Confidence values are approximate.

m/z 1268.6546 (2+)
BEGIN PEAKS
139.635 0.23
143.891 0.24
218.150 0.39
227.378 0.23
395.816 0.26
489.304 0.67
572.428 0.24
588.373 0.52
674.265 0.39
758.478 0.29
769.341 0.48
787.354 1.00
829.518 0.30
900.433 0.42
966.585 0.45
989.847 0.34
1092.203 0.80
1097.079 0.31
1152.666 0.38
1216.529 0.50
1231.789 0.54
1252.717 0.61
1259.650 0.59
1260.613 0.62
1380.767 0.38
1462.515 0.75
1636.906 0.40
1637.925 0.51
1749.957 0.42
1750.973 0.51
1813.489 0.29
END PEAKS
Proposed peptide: TQ[Deamidated]NAEEIIQQQTGGAHAAVVTAVAK
Probability: 70%
Other possibilities: TQN[Deamidated]AEEIIQQQTGGAHAAVVTAVAK (5%); anything else (25%)
The site of the modification is ambiguous.
Fragment annotation, taking the likeliest candidate:
218.15: y2 +AK
489.30: y5 +TAV
588.37: y6 +V
758.48: y8 +AV
829.52: y9 +A
966.59: y10 +H
1252.72: y14
1380.77: y15 +Q
1636.91: y17 +QQ
1749.96: y18 +I
674.27: b6
787.35: b7 +I
900.43: b8 +I
769.34: b7-H2O
1259.65: precursor-H2O 2+
1750.97: y18 M+1

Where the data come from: Proteins were cut into peptides with trypsin. Acquisition: HCD on LTQ Orbitrap Elite.